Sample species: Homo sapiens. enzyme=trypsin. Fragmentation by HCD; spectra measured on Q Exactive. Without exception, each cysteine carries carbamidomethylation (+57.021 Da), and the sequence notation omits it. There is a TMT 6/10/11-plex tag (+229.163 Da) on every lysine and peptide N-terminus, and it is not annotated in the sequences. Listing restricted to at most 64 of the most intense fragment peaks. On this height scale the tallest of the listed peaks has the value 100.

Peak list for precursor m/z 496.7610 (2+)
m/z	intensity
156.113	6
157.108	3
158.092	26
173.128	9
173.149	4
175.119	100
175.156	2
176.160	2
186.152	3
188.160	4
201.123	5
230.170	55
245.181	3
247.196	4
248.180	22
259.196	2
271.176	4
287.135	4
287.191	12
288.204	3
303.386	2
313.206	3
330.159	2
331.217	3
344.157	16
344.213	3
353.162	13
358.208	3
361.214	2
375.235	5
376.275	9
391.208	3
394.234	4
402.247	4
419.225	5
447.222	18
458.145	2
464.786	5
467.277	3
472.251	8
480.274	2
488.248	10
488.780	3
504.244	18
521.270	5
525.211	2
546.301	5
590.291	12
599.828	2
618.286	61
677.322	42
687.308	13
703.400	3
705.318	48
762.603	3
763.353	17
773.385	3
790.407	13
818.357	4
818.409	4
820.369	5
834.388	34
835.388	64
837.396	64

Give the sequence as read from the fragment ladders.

The precursor appears at m/z 496.7610 with charge 2+; its neutral mass is 991.507 Da.

y series from the C-terminal end, starting value H2O + H+ (19.018):
y1 175.119: +156.101 = R
y2 288.204: +113.085 = L/I
y3 375.235: +87.031 = S
y5 546.301: +171.066 = a gap consistent with G + N
Step from the last y ion to MH+: 446.21 = a gap consistent with C(+57.02) + G, after taking off the terminal +229.16

Beginning at a proton (1.007), read the b ions from the N-terminus:
b1 287.191: +286.184 = G with the terminal +229.16
b2 447.222: +160.031 = C(+57.02)
b3 504.244: +57.022 = G
b4 618.286: +114.042 = N
b5 705.318: +87.032 = S
b6 818.409: +113.091 = L/I
From the last b ion to the whole peptide (MH+, less water): 156.10 = R

Matched to GCGNSLR, 991.507 Da calc. Telling L from I takes more than these masses.

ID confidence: 0.99
Fragment matches: 175.119 y1; 288.204 y2; 375.235 y3; 546.301 y5; 287.191 b1; 447.222 b2; 504.244 b3; 618.286 b4; 705.318 b5; 818.409 b6; 157.108 y1-H2O; 158.092 y1-NH3; 271.176 y2-NH3; 358.208 y3-NH3; 472.251 y4-NH3; 687.308 b5-H2O; 259.196 a1; 419.225 a2; 590.291 a4; 677.322 a5; 790.407 a6; 488.248 precursor-NH3++; 173.128 SL-CO internal; 201.123 SL internal; 230.170 intact tag